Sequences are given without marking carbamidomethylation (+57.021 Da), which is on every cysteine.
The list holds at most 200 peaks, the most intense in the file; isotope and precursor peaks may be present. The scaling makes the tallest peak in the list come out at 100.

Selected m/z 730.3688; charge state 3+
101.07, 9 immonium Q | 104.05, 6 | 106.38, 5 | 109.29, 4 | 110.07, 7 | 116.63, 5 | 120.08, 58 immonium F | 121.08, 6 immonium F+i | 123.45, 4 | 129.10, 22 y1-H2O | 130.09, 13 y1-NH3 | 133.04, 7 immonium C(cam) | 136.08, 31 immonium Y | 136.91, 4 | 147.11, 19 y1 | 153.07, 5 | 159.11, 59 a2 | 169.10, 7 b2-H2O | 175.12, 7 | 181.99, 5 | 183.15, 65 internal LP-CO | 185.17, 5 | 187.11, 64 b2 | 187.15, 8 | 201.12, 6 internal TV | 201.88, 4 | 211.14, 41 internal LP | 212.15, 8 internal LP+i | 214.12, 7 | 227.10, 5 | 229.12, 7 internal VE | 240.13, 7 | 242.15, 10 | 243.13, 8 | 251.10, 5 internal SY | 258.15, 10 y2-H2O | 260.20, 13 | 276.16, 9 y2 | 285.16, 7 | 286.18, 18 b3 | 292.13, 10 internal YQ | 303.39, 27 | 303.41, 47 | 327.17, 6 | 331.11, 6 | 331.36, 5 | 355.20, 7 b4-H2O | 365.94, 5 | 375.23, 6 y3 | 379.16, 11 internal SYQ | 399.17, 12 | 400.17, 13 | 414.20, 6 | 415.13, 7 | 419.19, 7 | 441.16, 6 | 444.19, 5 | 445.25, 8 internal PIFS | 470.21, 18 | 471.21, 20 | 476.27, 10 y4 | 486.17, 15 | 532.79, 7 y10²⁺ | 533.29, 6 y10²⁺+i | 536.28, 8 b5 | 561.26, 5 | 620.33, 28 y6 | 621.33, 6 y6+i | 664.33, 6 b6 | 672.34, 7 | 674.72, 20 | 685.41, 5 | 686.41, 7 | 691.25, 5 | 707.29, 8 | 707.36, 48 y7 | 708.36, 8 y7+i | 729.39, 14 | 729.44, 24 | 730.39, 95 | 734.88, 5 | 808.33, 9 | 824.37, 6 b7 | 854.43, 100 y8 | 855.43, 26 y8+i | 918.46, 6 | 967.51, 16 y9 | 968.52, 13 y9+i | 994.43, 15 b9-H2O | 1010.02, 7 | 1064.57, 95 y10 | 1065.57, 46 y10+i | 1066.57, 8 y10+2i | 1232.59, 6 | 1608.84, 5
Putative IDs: {"SVVSYQCSTLPIFSGSTVEK": 0.99}
Modifications: only the fixed ones
Theoretical neutral mass: 2188.0722 Da
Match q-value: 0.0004
Source protein: ATP synthase subunit gamma, mitochondrial (ATPsyngamma, O01666)
Protein positions: 191-210
Neutral mass: 2188.085 Da
Order taken from the database: S1-V2, S4-Y5, S8-L10, G15-S16

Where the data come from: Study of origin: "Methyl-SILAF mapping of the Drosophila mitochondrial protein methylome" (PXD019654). Sample origin: Drosophila melanogaster. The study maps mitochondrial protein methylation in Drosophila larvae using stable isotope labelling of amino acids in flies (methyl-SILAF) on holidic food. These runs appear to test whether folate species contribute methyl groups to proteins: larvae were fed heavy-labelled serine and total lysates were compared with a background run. Digestion: trypsin. Peptides were fragmented with HCD.